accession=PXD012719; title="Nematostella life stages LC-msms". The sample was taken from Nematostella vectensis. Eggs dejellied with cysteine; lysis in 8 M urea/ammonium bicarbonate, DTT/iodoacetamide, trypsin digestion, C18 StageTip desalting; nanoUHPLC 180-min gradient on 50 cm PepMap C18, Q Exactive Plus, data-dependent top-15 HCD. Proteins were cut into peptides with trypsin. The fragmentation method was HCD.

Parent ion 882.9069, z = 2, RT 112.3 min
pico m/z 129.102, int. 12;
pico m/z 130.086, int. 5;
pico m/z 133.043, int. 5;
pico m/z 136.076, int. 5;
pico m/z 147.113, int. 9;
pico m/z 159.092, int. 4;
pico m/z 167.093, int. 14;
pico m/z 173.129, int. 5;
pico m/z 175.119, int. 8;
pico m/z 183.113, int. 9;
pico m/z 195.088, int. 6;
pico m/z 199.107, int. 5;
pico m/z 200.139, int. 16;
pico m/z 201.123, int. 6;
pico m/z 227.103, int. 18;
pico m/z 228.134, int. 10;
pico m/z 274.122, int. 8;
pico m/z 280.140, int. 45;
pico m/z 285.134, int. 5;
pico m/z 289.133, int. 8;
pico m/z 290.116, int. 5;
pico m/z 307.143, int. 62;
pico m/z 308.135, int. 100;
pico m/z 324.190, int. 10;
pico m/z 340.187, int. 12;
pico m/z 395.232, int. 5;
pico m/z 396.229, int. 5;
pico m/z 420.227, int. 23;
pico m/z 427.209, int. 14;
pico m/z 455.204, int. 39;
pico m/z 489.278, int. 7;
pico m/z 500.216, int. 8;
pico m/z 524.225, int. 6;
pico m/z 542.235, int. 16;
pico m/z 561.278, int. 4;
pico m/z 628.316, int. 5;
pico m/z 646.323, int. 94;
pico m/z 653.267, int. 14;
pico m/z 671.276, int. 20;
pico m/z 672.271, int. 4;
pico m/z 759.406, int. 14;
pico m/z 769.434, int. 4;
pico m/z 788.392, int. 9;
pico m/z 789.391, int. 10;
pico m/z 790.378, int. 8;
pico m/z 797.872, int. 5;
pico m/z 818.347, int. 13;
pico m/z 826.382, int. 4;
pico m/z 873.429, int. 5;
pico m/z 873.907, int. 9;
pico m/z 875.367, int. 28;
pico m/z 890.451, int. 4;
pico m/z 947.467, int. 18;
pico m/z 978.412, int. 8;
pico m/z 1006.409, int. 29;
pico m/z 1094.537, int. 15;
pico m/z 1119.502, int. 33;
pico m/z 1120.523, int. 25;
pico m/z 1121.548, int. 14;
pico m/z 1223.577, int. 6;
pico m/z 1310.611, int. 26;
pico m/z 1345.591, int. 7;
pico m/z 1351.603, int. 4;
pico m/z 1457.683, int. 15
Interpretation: (+42.01)-AGHFSEFGMLPEIC(+57.02)K [99%]
Calculated monoisotopic mass: 1763.8011 Da
Precursor error: -1.1 ppm
Explained intensity: 82%
Bonds covered: 13 of 14
Protein: ATP-dependent RNA helicase (NEMVEDRAFT_v1g199320, A7RMK9)
Residues: 2-16
Precursor neutral mass: 1763.799 Da
Residues whose order the peaks leave open: P11-E12
Fragment assignments: b3+ 308.135 | y5+ 646.323 | y2+ 307.143 | a3+ 280.140 | b4+ 455.204 | b10+ 1119.502 | b9+ 1006.409 | b8+ 875.367 | y11+ 1310.611 | y3+ 420.227 | b6+ 671.276 | internal-PE 227.103 | y8+ 947.467 | b5+ 542.235 | y9+ 1094.537 | y12+ 1457.683 | a4+ 427.209 | y6+ 759.406 | internal-GH-CO 167.093 | b6-H2O+ 653.267 | b7+ 818.347 | internal-LPE 340.187 | y1-H2O+ 129.102 | parent-H2O++ 873.907 | y1+ 147.113 | internal-IC(+57.02) 274.122 | a9+ 978.412 | y2-H2O+ 289.133 | internal-PEIC(+57.02) 500.216 | b12+ 1345.591 | y10+ 1223.577 | internal-GH 195.088 | b5-H2O+ 524.225 | y1-NH3+ 130.086 | imm. C(cam) 133.043 | y5-H2O+ 628.316 | y2-NH3+ 290.116 | y13++ 797.872 | internal-PE-CO 199.107 | internal-HF 285.134 | y14++ 826.382 | y7+ 890.451